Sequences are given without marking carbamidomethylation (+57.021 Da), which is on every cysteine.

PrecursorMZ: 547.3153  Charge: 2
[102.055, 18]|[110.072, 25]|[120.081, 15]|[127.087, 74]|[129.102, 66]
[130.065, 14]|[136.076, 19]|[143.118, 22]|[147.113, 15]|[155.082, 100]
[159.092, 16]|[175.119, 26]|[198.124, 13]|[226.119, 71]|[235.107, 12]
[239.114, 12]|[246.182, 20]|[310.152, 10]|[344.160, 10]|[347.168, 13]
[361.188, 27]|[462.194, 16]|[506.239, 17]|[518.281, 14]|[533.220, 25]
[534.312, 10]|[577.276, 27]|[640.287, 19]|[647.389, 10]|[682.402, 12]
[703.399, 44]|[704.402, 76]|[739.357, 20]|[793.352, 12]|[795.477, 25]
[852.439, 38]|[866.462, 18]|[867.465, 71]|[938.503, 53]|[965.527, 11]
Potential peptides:
* KIIVFSACR: 90%
Modified residues: only the fixed ones; Explained intensity: 12%; Bonds covered: 5 of 8; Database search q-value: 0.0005; Protein: Rho GTPase-activating protein 1 (Arhgap1, Q5FWK3); Residues: 84-92; Precursor neutral mass: 1092.616 Da; Order not shown by the fragments: F5-C8
Fragment assignments:
[102.055, 18] n/a|[110.072, 25] n/a|[120.081, 15] imm F|[127.087, 74] n/a|[129.102, 66] n/a
[130.065, 14] n/a|[136.076, 19] n/a|[143.118, 22] n/a|[147.113, 15] n/a|[155.082, 100] n/a
[159.092, 16] n/a|[175.119, 26] y1|[198.124, 13] n/a|[226.119, 71] n/a|[235.107, 12] n/a
[239.114, 12] n/a|[246.182, 20] n/a|[310.152, 10] n/a|[344.160, 10] n/a|[347.168, 13] n/a
[361.188, 27] n/a|[462.194, 16] n/a|[506.239, 17] n/a|[518.281, 14] n/a|[533.220, 25] n/a
[534.312, 10] n/a|[577.276, 27] n/a|[640.287, 19] y5|[647.389, 10] n/a|[682.402, 12] n/a
[703.399, 44] n/a|[704.402, 76] n/a|[739.357, 20] y6|[793.352, 12] n/a|[795.477, 25] n/a
[852.439, 38] y7|[866.462, 18] n/a|[867.465, 71] n/a|[938.503, 53] n/a|[965.527, 11] y8
Likely interfering peptide: THAYGWESEAAMER/3 at m/z 546.57, with 239.114 b2, 310.152 b3, 506.239 y4, 577.276 y5, 793.352 y7

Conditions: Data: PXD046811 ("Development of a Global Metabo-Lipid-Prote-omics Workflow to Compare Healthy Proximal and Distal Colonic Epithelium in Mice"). Taxon: Mus musculus. Experimental condition: genotype: wild type; health: healthy. Digest: trypsin. The fragmentation method was HCD, and the measurements were made on Q Exactive HF-X.